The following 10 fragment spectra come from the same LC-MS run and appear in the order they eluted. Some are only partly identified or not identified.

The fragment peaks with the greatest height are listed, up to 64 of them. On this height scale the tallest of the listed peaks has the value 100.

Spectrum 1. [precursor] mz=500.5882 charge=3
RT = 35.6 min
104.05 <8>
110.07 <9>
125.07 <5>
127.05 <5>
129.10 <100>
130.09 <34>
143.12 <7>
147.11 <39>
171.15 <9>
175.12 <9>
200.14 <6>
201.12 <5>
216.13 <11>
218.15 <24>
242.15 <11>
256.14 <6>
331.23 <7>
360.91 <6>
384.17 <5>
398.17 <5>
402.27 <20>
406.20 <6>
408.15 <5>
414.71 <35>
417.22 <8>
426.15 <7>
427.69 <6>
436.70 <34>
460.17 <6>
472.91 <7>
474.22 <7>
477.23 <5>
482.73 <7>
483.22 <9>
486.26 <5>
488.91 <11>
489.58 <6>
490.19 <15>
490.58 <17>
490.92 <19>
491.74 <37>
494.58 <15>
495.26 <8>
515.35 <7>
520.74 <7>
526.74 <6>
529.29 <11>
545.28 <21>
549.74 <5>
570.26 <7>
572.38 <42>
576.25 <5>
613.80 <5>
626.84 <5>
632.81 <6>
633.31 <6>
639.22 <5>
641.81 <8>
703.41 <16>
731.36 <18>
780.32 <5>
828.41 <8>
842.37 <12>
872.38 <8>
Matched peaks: y1 (147.11); y2 (218.15); y3 (331.23); y4 (402.27); y5 (515.35); y6 (572.38); y7 (703.41); b2 (216.13); b4 (426.15); b10(2+) (549.74); b12(2+) (641.81); y1-H2O (129.10); y1-NH3 (130.09); y2-H2O (200.14); y2-NH3 (201.12); y10-NH3(2+) (529.29); b4-H2O (408.15); b7-NH3 (780.32); b11-H2O(2+) (576.25); parent-H2O(3+) (494.58); internal GIA (242.15); Imm-M (104.05)
Leading candidate: SKADQDKMGIALAK plus an aluminium ion in place of three protons (+23.958 Da), site not determined (confidence 90%)

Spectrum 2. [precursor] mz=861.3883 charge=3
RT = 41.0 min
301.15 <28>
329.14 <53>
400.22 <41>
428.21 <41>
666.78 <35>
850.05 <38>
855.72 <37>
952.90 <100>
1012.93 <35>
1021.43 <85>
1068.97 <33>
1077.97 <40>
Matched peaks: y18(2+) (952.90); y19(2+) (1021.43); y20(2+) (1077.97); b4 (329.14); b5 (428.21); y19-NH3(2+) (1012.93); y20-H2O(2+) (1068.97); a5 (400.22); parent-NH3(3+) (855.72)
Leading candidate: AGAEVIHGSLSDIHTSGHGGQEEQK and a calcium ion in place of two protons (+37.947 Da), position not fixed by the fragments (confidence 40%)

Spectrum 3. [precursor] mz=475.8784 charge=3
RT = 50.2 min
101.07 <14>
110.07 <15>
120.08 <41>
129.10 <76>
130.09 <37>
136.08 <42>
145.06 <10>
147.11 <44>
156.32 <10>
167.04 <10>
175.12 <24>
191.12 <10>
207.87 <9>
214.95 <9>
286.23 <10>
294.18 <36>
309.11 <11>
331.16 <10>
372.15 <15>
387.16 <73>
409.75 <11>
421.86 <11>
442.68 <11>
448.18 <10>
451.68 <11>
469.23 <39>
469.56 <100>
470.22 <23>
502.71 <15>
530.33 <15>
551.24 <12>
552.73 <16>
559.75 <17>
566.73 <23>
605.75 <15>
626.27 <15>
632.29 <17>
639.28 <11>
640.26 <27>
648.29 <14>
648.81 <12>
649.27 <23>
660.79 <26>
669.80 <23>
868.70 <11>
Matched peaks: y1 (147.11); y2 (294.18); y9(2+) (559.75); y11(2+) (669.80); b2 (145.06); b7(2+) (387.16); b8(2+) (451.68); b10(2+) (566.73); b11(2+) (640.26); y1-H2O (129.10); y1-NH3 (130.09); y9-NH3(2+) (551.24); y10-H2O(2+) (632.29); y11-H2O(2+) (660.79); b8-H2O(2+) (442.68); Imm-F (120.08); Imm-Y (136.08)
Leading candidate: SGYGLEKETEFK with a calcium ion in place of two protons (+37.947 Da) (unlocalised) (confidence 90%)

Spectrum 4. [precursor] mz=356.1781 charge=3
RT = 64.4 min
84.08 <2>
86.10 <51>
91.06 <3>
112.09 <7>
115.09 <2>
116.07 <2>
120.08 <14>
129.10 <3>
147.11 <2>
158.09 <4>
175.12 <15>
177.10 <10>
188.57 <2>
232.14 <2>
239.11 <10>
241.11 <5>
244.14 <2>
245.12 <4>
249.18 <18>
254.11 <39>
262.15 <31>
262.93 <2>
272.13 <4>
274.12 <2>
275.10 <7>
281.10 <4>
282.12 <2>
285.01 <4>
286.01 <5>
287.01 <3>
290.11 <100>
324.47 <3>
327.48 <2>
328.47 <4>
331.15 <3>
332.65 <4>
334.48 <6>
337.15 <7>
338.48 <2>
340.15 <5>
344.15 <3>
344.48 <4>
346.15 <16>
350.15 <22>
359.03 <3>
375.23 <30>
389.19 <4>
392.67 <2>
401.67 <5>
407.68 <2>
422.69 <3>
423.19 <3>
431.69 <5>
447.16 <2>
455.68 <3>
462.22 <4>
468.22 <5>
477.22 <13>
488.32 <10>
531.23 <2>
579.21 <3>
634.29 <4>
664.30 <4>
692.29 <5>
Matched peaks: y1 (175.12); y2 (262.15); y3 (375.23); y4 (488.32); y9(2+) (477.22); b6 (579.21); b7 (692.29); y1-NH3 (158.09); y2-H2O (244.14); y2-NH3 (245.12); y9-H2O(2+) (468.22); a7 (664.30); Imm-L/I (86.10); Imm-R-NH3 (112.09)
Leading candidate: ISAGPDLISR plus a calcium ion in place of two protons (+37.947 Da), site not determined (confidence 90%)

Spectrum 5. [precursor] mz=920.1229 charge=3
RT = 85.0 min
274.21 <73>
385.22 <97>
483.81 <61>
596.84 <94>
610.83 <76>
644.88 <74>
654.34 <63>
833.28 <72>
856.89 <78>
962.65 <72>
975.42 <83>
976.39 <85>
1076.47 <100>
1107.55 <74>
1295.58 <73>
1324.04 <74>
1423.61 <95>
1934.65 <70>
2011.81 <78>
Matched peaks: y3 (385.22); y8 (975.42); y9 (1076.47); y12 (1423.61); b11(2+) (610.83)
Leading candidate: VLAHISKDENLIEAFTNDM[+15.9949]DVHTK isolated at M+2 (confidence 60%)

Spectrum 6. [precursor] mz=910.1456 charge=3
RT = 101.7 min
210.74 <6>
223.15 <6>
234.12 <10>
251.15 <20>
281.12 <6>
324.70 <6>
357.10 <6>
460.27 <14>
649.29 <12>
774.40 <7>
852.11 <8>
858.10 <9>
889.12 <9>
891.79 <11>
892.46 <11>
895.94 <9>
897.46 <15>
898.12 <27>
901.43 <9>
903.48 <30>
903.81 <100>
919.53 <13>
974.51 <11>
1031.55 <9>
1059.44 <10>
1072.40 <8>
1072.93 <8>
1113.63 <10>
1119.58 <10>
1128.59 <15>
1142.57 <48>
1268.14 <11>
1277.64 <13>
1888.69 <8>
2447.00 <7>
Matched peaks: y7 (919.53); y7(2+) (460.27); y12(2+) (774.40); y16(2+) (974.51); y19-NH3(2+) (1119.58); b6-NH3 (649.29); b16-NH3(2+) (895.94); b22-NH3(2+) (1268.14); parent-H2O(3+) (903.48); parent-NH3(3+) (903.81); internal HI-CO (223.15); internal HI (251.15)
Leading candidate: QTEIGHILSAEDRIEDQFTVLRR isolated at M+2 (confidence 55%)

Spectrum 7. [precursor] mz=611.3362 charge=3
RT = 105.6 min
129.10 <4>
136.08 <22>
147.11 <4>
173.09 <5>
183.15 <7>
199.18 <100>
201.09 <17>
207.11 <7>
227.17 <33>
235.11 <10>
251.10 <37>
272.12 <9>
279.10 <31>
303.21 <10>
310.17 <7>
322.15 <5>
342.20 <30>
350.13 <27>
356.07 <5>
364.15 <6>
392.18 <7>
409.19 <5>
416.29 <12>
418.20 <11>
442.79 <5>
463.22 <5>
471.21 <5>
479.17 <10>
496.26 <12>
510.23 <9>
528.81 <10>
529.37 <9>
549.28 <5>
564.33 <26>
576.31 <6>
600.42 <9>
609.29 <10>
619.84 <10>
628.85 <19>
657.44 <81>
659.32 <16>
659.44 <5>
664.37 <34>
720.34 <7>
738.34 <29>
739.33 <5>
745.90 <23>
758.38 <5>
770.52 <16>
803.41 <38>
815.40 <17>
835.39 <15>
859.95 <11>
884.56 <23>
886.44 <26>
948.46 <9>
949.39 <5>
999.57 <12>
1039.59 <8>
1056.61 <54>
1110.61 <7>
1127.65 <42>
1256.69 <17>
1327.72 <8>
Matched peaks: -
Leading candidate: unassigned

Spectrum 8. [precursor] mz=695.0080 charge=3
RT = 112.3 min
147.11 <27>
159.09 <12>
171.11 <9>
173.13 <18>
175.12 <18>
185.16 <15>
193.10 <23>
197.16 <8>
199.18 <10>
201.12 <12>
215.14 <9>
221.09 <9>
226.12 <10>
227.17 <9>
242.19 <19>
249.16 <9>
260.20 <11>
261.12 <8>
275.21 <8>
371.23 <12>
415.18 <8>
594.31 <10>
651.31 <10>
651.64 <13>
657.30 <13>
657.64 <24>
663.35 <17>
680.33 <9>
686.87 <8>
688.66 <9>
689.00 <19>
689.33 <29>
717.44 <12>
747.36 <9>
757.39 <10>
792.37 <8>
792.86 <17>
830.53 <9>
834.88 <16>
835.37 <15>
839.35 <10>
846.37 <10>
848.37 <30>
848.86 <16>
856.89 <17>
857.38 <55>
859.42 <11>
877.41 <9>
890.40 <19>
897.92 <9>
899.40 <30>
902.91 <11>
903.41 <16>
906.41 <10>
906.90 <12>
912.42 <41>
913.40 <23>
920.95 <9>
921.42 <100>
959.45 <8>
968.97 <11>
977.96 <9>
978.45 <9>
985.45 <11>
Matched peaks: -
Leading candidate: unidentified

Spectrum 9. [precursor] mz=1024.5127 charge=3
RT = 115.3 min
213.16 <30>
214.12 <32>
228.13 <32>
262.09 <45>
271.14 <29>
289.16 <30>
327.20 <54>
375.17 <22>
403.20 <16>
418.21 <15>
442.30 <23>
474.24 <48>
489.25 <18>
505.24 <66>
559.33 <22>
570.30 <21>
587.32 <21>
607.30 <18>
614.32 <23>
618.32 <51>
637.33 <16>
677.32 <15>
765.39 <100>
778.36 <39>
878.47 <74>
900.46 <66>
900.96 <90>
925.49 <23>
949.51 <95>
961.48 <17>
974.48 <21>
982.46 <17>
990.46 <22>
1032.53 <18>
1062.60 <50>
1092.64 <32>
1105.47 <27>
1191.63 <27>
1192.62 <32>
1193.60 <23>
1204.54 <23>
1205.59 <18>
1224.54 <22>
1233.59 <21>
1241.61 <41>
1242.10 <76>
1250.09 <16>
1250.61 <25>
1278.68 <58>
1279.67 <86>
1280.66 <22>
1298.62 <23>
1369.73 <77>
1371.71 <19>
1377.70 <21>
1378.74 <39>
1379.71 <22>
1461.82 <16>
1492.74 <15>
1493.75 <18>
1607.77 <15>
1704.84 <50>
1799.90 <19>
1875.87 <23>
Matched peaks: y2 (289.16); y3 (418.21); y4 (505.24); y5 (618.32); y6 (765.39); y7 (878.47); y8 (949.51); y9 (1062.60); y10 (1191.63); y11 (1278.68); y13 (1492.74); y14 (1607.77); y15 (1704.84); y22(2+) (1241.61); b2 (213.16); b3 (327.20); b4 (474.24); b5 (587.32); b10 (1193.60); b5-NH3 (570.30); b11-NH3 (1233.59); a5 (559.33); internal VN (214.12); internal NM[+15.9949] (262.09); internal PMQHL (607.30); y22(2+) iso1 (1242.10); y11 iso1 (1279.67); y13 iso1 (1493.75)
Leading candidate: LVNM[+15.9949]IPMQHLGNPDDVSELALFLSENR isolated at M+3 (confidence 85%); else LVNM[+15.9949]IPMQHLGN[+0.9840]PDDVSELALFLSENR isolated at M+2 (confidence 10%)
Deamidation and a 13C precursor both add about 1 Da.
Modifications: oxidation on M4
Elemental formula: C133H214N36O43S2
Theoretical neutral mass: 3067.5107 Da
Share of listed intensity explained: 55%

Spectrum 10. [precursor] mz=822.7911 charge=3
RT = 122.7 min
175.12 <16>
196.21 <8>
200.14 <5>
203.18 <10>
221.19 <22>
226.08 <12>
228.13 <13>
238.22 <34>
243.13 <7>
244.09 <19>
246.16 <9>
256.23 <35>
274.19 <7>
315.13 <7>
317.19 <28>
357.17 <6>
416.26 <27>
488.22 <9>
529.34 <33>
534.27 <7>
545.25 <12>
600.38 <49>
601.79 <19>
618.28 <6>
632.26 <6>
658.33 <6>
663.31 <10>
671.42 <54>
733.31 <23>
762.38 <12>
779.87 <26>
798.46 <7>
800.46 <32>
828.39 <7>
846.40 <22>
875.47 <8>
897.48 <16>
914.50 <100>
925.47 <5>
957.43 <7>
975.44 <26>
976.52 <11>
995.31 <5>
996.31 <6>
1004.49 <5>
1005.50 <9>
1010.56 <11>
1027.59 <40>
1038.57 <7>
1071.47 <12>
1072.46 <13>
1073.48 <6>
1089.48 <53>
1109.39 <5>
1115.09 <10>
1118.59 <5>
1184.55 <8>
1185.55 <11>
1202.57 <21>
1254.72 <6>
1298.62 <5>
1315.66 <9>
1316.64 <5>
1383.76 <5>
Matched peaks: -
Leading candidate: no reliable match

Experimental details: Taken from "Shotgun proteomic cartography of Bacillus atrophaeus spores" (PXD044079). organism=Bacillus atrophaeus ATCC 9372. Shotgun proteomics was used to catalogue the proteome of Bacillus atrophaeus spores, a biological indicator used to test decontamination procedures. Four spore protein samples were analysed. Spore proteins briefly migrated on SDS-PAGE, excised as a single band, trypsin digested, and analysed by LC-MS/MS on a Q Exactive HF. Experimental condition: strain: ATCC 9372; material: spores; extract: SDS-PAGE single band, trypsin digest. Digestion enzyme: trypsin. Instrument for these spectra: Q Exactive HF.